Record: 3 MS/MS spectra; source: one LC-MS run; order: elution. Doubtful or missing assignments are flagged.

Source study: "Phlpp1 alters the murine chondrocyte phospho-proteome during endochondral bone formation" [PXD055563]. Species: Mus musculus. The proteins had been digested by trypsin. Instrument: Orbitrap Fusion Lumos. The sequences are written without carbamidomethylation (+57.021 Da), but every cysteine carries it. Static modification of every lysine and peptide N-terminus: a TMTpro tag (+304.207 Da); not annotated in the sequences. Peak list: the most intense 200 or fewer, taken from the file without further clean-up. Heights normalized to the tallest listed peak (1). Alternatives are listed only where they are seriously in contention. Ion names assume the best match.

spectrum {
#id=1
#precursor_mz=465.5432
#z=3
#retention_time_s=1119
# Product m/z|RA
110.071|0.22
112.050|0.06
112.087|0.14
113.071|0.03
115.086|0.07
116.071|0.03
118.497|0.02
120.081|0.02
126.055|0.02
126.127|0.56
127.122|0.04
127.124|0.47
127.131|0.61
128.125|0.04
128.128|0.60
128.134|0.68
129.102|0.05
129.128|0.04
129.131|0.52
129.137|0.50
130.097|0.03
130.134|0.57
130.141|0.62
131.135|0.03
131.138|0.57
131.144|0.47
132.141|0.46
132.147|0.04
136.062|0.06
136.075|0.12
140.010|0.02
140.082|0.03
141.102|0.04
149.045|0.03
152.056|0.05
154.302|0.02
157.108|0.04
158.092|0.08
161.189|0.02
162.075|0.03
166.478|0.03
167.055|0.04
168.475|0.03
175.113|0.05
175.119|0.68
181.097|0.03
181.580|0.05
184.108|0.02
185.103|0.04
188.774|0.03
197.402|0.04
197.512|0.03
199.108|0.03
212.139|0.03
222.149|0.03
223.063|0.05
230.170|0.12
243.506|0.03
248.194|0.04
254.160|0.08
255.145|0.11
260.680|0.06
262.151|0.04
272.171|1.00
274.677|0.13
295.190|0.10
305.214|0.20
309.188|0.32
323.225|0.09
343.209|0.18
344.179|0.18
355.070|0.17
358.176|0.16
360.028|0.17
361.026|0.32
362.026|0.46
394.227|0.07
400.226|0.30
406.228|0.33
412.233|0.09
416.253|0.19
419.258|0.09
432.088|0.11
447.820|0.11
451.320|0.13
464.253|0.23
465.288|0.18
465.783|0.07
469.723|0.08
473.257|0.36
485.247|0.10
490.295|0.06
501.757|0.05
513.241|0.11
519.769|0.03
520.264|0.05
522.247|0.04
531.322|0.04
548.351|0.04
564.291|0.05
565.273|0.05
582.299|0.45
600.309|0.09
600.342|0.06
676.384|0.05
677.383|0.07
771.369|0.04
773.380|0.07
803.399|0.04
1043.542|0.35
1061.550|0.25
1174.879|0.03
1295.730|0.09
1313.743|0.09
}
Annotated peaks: y2 (272.171), tag reporter (128.134), y1 (175.119), tag reporter (130.141), tag reporter (127.131), tag reporter (128.128), tag reporter (130.134), tag reporter (131.138), tag reporter (126.127), tag reporter (129.131), tag reporter (129.137), tag reporter (127.124), tag reporter (131.144), tag reporter (132.141), y6-H3PO4 (582.299), b3-H3PO4++ (309.188), tag ion (305.214), b3++ (358.176), imm R-NH3 (112.087), b2++ (274.677), y2-NH3 (255.145), b7-H3PO4++ (513.241), y1-NH3 (158.092), b6-H2O++ (469.723), y2-H2O (254.160), y1-H2O (157.108), b2-NH3 (531.322), tag reporter (128.125), tag reporter (132.147), tag reporter (127.122), tag reporter (129.128), b2 (548.351), tag reporter (131.135)
Proposed peptides:
- SRS(ph)GPSS(ph)PR [0.55]
- SRS(ph)GPS(ph)SPR [0.35]
These differ only in where the modification sits.
Organism: Mus musculus

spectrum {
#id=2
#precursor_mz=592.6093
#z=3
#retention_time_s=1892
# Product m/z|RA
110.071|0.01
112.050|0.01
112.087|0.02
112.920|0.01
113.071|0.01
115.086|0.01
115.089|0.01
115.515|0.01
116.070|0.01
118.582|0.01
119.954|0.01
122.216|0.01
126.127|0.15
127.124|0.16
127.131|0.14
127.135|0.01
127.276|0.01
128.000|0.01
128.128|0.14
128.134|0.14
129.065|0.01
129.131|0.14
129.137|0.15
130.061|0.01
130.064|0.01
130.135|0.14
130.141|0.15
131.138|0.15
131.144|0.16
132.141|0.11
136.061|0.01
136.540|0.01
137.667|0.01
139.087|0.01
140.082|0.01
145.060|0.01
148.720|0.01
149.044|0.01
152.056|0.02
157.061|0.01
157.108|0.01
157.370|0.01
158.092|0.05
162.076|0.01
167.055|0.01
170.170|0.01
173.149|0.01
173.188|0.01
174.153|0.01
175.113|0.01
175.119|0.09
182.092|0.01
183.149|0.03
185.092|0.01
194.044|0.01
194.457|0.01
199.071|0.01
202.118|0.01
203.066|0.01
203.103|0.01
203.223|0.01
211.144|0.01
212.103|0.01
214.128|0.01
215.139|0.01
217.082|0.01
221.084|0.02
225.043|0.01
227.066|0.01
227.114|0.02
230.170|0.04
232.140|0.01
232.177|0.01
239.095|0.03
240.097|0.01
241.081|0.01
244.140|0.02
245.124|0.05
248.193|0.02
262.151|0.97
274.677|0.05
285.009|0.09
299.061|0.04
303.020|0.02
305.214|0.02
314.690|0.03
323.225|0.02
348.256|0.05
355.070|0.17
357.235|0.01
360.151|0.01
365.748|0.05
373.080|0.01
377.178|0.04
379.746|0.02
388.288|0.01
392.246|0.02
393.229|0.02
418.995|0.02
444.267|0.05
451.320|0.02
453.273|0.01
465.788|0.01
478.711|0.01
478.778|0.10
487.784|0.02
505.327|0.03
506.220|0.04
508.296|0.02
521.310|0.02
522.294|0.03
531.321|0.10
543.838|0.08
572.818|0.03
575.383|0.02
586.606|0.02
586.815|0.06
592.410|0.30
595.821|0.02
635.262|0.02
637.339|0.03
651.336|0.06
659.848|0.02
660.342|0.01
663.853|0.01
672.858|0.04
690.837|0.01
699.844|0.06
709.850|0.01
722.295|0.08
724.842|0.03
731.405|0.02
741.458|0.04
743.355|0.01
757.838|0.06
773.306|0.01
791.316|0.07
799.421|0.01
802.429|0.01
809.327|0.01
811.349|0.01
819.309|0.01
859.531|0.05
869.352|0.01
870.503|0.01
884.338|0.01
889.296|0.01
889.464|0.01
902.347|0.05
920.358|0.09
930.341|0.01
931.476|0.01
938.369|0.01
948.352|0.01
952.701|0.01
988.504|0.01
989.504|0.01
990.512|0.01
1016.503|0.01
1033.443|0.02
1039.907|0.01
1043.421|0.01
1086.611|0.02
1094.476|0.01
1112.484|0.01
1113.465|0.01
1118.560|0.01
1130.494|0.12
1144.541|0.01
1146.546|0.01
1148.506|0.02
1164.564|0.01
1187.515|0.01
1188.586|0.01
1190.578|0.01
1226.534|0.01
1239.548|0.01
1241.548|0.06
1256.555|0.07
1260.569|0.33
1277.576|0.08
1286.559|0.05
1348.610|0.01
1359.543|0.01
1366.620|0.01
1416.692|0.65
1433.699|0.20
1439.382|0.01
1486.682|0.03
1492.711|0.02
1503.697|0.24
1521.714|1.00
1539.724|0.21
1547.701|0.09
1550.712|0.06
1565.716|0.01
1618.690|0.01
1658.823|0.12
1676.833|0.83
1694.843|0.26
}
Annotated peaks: y2 (262.151), b10-H3PO4 (1416.692), tag reporter (127.124), tag reporter (131.144), tag reporter (129.137), tag reporter (126.127), tag reporter (130.141), tag reporter (131.138), tag reporter (128.134), tag reporter (130.135), tag reporter (129.131), tag reporter (128.128), tag reporter (127.131), y10-H3PO4 (1130.494), tag reporter (132.141), b2-NH3 (531.321), b6-H3PO4++ (478.778), y8-H3PO4 (920.358), y1 (175.119), y6 (722.295), y7-H3PO4 (791.316), b10++ (757.838), b8-H3PO4++ (586.815), b9-H3PO4++ (651.336), y2-NH3 (245.124), b2++ (274.677), y1-NH3 (158.092), b5++ (444.267), y4 (506.220), y3 (377.178), b4-NH3 (741.458), b3-NH3++ (314.690), b7-H3PO4++ (522.294), prec-H2O+++ (586.606), y9-H3PO4 (1033.443), b1 (392.246), y2-H2O (244.140), tag ion (305.214), y5 (635.262), imm R-NH3 (112.087), b4++ (379.746), y3-NH3 (360.151), y1-H2O (157.108), b5-NH3 (870.503), y7 (889.296), tag reporter (127.135)
Proposed peptides:
- SRPIES(ph)SEEDSR [0.98]
Elemental formula: C62[13C]7H116N19[15N]2O31P; Monoisotopic mass: 1774.8059 Da; Organism: Mus musculus

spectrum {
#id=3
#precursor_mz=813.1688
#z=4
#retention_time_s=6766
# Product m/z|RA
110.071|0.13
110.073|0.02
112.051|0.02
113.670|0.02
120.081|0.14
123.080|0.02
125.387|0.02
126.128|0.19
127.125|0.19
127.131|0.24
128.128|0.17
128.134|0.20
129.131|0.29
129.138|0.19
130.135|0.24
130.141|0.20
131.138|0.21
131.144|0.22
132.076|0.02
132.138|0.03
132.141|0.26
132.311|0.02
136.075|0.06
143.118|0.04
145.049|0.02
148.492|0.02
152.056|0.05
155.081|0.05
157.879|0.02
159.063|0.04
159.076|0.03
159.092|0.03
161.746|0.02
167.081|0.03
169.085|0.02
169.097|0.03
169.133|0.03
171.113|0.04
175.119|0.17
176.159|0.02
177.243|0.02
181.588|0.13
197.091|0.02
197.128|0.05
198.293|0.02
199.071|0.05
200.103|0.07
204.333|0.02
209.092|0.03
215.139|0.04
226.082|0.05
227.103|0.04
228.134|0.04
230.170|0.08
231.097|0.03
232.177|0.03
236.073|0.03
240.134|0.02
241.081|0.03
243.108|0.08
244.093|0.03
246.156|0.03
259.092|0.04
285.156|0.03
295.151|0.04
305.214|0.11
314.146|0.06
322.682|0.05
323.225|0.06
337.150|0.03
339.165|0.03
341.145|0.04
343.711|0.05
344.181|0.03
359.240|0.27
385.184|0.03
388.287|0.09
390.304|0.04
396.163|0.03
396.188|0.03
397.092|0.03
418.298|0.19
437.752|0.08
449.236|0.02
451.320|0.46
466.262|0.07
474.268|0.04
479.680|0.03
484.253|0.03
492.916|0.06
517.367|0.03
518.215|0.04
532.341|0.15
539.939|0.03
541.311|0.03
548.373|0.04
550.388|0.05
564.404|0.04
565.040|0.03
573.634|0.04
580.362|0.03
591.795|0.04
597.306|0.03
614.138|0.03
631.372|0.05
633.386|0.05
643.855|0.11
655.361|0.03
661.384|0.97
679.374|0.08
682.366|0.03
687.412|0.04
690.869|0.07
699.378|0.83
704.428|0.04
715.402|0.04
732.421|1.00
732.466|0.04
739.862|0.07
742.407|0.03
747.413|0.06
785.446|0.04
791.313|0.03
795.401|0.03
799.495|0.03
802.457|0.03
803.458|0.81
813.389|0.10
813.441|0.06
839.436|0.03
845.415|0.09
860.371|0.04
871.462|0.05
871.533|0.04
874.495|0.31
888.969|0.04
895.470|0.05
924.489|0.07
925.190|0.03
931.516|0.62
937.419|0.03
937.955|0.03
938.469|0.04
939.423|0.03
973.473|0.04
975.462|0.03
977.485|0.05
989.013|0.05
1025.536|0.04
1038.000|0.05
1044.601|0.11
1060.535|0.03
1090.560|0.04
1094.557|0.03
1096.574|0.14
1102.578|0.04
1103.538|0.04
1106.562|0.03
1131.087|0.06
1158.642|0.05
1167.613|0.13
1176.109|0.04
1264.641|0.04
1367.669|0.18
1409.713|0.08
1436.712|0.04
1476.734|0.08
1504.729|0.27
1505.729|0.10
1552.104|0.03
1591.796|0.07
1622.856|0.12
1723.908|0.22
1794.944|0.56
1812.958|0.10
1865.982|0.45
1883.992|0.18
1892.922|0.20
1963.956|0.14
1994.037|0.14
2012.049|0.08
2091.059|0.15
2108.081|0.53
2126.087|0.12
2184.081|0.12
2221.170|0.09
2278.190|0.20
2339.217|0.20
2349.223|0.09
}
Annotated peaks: b4 (732.421), b3 (661.384), y6 (699.378), b5 (803.458), b7 (931.516), y17-H3PO4 (1794.944), y20-H3PO4 (2108.081), y18-H3PO4 (1865.982), b6 (874.495), tag reporter (129.131), y3 (359.240), tag reporter (132.141), tag reporter (127.131), tag reporter (130.135), y16-H3PO4 (1723.908), tag reporter (131.144), tag reporter (131.138), tag reporter (128.134), y22-H3PO4 (2278.190), y17 (1892.922), tag reporter (130.141), b1 (418.298), tag reporter (129.138), tag reporter (127.125), tag reporter (126.128), y1 (175.119), tag reporter (128.128), b2 (532.341), y19-H3PO4 (1994.037), y18 (1963.956), y15-H3PO4 (1622.856), tag ion (305.214), b8 (1044.601), y21-H3PO4 (2221.170), y23-H3PO4 (2349.223), int NQ (243.108), y13-H3PO4++ (690.869), int QA (200.103), y14 (1591.796), y13++ (739.862), y14-H3PO4++ (747.413), int NQA (314.146), y19-NH3++ (1038.000), int NE-H2O (226.082), a3 (633.386), b9 (1158.642), y18-H2O++ (973.473), b5-H2O (785.446), int GL (171.113), a4 (704.428), y20++ (1103.538), a1 (390.304), int GL-CO (143.118), int LN (228.134), y4 (474.268), int PQD (341.145), y2 (246.156), int TE (231.097), int TEL (344.181), int NQAA (385.184), y8-H3PO4 (839.436), y17-H2O++ (937.955), int GLN (285.156), tag reporter (132.138), y8 (937.419), int NE (244.093), int AS (159.076)
Proposed peptides:
- LNEAAAGLNQAATELVQASRGT(ph)PQDLAR [0.75]
- LNEAAAGLNQAATELVQAS(ph)RGTPQDLAR [0.25]
These differ only in where the modification sits.
Organism: Mus musculus